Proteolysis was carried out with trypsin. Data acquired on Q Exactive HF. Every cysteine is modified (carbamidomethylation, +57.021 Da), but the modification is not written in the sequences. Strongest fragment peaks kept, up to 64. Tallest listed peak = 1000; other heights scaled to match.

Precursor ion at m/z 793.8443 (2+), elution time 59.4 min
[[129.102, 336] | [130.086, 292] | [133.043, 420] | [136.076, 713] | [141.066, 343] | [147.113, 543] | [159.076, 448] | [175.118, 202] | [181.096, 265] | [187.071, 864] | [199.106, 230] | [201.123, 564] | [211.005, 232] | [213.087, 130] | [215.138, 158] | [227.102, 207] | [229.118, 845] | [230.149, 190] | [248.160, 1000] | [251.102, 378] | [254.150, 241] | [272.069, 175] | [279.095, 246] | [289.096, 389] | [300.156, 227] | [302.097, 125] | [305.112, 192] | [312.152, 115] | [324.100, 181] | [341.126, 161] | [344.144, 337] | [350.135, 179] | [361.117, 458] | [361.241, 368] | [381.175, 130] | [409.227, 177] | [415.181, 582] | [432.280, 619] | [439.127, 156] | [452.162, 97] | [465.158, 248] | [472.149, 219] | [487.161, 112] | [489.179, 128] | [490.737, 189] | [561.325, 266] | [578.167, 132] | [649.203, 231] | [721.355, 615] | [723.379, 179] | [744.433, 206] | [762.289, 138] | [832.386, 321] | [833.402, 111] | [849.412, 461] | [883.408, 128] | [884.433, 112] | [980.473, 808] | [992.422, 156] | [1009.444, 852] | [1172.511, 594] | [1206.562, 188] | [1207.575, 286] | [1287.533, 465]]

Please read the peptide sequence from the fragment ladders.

Given a precursor m/z of 793.8443 and a charge of 2+, the neutral mass equals 1585.674 Da.

y-ion ladder, read starting at the C-terminus, from H2O plus a proton (19.018):
y1 147.113: +128.095 = K
y2 248.160: +101.047 = T
y3 361.241: +113.081 = L/I
y4 432.280: +71.039 = A
y5 561.325: +129.045 = E
y6 721.355: +160.030 = C(+57.02)
y7 849.412: +128.057 = Q
y8 1009.444: +160.032 = C(+57.02)
y9 1172.511: +163.067 = Y
y10 1287.533: +115.022 = D
MH+ minus the last y ion: 299.15 = a gap consistent with L/I + W

b ladder from the N-terminus, baseline proton = 1.007:
b 187.071: +186.064 = a gap consistent with W, or A + D, or E + G
b 300.156: +113.085 = L/I
b 415.181: +115.025 = D

These singly charged ions give only part of the sequence: [186.064]LDYCQCEALTK. Mass does not tell L from I, so L stands for either.

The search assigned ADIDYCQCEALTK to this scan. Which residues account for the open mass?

AD accounts for the 186.064 gap (calc. 186.064).
The whole peptide comes to 1585.675 Da, against 1585.674 measured.

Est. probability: 99%
Marked peaks: 129.10 is y1-H2O | 130.09 is y1-NH3 | 133.04 is imm C(cam) | 136.08 is imm Y | 147.11 is y1 | 159.08 is a2 | 187.07 is b2 | 201.12 is int. DI-CO | 215.14 is int. LT | 229.12 is int. DI | 230.15 is y2-H2O | 248.16 is y2 | 251.10 is int. DY-CO | 279.10 is int. DY | 289.10 is int. CQ | 300.16 is b3 | 324.10 is int. YC | 344.14 is int. DID | 361.12 is int. CEA | 361.24 is y3 | 415.18 is b4 | 432.28 is y4 | 439.13 is int. DYC | 452.16 is int. YCQ | 489.18 is int. QCEA | 561.33 is y5 | 578.17 is int. CQCE | 721.36 is y6 | 832.39 is y7-NH3 | 833.40 is y7-NH3 13C | 849.41 is y7 | 992.42 is y8-NH3 | 1009.44 is y8 | 1172.51 is y9 | 1287.53 is y10